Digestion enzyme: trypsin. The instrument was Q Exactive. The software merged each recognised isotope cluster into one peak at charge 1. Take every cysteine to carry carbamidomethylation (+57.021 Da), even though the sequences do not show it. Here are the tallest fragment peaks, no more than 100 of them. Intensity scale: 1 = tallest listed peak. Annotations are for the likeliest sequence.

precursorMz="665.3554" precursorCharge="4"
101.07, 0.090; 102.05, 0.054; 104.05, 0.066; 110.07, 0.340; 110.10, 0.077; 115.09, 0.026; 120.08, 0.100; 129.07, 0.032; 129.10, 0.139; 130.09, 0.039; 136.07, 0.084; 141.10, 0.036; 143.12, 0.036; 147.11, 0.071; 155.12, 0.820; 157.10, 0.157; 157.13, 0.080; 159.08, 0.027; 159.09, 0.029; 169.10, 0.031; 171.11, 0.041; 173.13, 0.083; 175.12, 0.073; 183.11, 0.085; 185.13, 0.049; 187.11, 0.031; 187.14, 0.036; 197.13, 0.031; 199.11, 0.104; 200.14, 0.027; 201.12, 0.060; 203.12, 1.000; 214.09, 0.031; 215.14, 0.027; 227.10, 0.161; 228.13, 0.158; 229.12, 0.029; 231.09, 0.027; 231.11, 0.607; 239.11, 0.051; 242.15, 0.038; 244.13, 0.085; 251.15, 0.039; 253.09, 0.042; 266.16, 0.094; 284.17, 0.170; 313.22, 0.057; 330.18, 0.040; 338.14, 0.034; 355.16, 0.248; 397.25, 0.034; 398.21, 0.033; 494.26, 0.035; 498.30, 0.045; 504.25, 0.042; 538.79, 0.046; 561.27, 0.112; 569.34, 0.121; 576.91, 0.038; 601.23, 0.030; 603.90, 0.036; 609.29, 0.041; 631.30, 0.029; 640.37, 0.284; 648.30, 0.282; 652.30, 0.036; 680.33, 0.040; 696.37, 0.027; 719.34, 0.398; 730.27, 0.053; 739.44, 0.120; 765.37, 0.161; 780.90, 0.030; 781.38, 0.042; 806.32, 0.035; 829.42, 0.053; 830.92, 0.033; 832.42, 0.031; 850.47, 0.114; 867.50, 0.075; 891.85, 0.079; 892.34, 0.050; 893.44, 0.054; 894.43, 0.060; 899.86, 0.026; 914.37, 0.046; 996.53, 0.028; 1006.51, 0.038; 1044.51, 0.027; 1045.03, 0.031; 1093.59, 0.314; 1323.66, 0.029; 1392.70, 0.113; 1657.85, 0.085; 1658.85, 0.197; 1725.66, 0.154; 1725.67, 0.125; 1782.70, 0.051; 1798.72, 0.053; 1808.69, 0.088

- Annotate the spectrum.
  101.07,imm. Q
102.05,imm. E
104.05,imm. M
110.07,imm. H
129.10,y1-H2O
130.09,y1-NH3
147.11,y1
203.12,a2
228.13,internal VGA
231.11,b2
242.15,internal GAI
244.13,internal AAT
266.16,y2-H2O
284.17,y2
330.18,b3
355.16,internal PEQ
397.25,y3
498.30,y4
538.79,y10-NH3++
569.34,y5
640.37,y6
739.44,y7
850.47,y8-NH3
867.50,y8
996.53,y9
1093.59,y10

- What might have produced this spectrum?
  VMVGAIDVATHQIETPEQVAATLHK
Reliability: confident

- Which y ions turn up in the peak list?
  y1, y2, y3, y4, y5, y6, y7, y8, y9 and y10.